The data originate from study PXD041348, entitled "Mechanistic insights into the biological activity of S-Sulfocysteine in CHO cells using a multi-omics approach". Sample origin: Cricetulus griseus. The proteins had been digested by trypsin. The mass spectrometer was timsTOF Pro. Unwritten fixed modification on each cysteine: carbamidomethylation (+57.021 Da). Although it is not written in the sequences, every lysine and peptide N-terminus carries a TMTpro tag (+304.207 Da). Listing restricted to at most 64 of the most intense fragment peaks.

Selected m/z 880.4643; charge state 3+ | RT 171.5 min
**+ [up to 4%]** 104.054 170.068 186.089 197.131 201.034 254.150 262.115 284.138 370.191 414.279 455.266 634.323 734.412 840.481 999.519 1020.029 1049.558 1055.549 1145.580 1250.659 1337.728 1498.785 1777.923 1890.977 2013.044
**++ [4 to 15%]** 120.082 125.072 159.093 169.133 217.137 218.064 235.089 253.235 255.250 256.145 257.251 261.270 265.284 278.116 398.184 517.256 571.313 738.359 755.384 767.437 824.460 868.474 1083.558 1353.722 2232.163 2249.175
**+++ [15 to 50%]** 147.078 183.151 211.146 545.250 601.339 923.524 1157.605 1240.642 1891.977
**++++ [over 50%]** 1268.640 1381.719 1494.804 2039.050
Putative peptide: HEPVGVCGQIIPWNFPLLMQ
Assignment confidence: 0.99
Modifications: only the fixed ones
Calculated mass: 2638.3725 Da
Share of listed intensity explained: 79%
Bonds covered: 14 of 19
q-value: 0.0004
Observed mass: 2638.371 Da
Termini: one end was not made by the enzyme
Residues the ladder does not order: H1-E2, P3-V4, G8-Q9, P12-W13, P16-L17
Peak assignments: 1494.804 (b11), 1381.719 (b10), 1268.640 (b9), 2039.050 (b15), 147.078 (y1), 183.151 (internal-IP-CO), 1891.977 (b14), 211.146 (internal-IP), 545.250 (internal-PWNF), 1240.642 (a9), 923.524 (b6), 601.339 (y5), 1353.722 (a10), 398.184 (internal-PWN), 159.093 (W immonium), 120.082 (F immonium), 571.313 (b2), 256.145 (internal-PW-CO), 755.384 (internal-PWNFPL), 2249.175 (b17), 824.460 (b5), 278.116 (y2), 767.437 (b4), 1083.558 (b7), 2232.163 (b17-NH3), 284.138 (internal-PW), 1145.580 (y9), 186.089 (internal-GQ), 1777.923 (b13), 455.266 (internal-PLLM), 104.054 (M immonium), 414.279 (a1), 254.150 (internal-PVG), 1020.029 (b15^2)